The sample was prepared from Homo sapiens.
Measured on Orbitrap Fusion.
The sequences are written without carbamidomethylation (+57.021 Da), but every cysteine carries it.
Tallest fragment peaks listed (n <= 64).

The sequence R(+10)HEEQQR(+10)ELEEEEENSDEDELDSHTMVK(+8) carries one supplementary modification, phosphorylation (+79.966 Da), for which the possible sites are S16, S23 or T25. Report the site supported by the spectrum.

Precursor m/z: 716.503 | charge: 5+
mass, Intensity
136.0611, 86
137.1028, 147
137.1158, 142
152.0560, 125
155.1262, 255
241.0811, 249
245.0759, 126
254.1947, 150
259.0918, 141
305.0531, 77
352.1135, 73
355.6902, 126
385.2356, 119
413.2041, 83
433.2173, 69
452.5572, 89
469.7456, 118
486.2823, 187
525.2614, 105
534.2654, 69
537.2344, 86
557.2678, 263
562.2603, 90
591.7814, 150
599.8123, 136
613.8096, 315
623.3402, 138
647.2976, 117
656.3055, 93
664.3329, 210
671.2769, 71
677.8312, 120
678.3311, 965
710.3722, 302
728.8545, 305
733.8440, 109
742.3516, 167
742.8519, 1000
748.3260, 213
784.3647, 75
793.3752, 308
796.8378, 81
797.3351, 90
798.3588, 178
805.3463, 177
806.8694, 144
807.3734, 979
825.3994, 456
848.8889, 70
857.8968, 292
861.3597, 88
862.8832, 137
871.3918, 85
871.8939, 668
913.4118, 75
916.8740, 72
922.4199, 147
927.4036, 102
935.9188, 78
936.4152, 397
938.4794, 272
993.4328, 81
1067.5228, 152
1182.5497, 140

y6 at 710.3722, y7 at 825.3994 and y8 at 938.4794 will fit S16 but will not fit S23. Judged by y6 at 710.3722, y7 at 825.3994 and y8 at 938.4794, the fit is to S16 and not to T25. The site is S16: R(+10)HEEQQR(+10)ELEEEEENS(ph)DEDELDSHTMVK(+8).

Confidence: very high
What each peak is: y1-H2O 137.1158, y1 155.1262, internal EE-H2O 241.0811, internal DE 245.0759, y2 254.1947, internal EE 259.0918, y6++ 355.6902, y3 385.2356, y7++ 413.2041, b3 433.2173, b10+++ 452.5572, y8++ 469.7456, y4 486.2823, y9-H2O++ 525.2614, y9++ 534.2654, b8++ 557.2678, b4 562.2603, y10++ 591.7814, b9++ 613.8096, y5 623.3402, y11-H2O++ 647.2976, y11++ 656.3055, b10++ 678.3311, y6 710.3722, b11-H2O++ 733.8440, b11++ 742.8519, y13-H3PO4++ 748.3260, y14-H3PO4++ 805.3463, b12++ 807.3734, y7 825.3994, b13-H2O++ 862.8832, b13++ 871.8939, b14-H2O++ 927.4036, b14++ 936.4152, y8 938.4794, b15++ 993.4328, y9 1067.5228, y10 1182.5497